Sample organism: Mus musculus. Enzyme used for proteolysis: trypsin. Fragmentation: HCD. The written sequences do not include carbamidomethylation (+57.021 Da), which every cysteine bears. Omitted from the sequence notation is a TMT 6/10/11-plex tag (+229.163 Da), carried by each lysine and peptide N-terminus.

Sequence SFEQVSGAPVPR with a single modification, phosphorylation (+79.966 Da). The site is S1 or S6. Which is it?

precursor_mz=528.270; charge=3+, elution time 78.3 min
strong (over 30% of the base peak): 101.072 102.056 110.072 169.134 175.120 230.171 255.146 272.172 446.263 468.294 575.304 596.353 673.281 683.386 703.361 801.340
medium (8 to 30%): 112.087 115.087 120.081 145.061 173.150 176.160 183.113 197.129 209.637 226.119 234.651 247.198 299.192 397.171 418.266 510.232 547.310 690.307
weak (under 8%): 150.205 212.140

It sits on S1: S(ph)FEQVSGAPVPR. Evidence: b3 at 673.281, y7 at 683.386 and b4 at 801.340. Fits S1. Does not fit S6.

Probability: 99%
Interpreted peaks: {"175.120": "y1", "272.172": "y2", "468.294": "y4", "234.651": "y4++", "596.353": "y6", "683.386": "y7", "397.171": "b1", "673.281": "b3", "801.340": "b4", "255.146": "y2-NH3", "446.263": "b2-H3PO4", "575.304": "b3-H3PO4", "703.361": "b4-H3PO4", "145.061": "int(SG)", "169.134": "int(PV-CO)", "197.129": "int(PV)", "226.119": "int(GAP)", "101.072": "imm Q", "102.056": "imm E", "112.087": "imm R-NH3", "120.081": "imm F", "230.171": "cleaved tag"}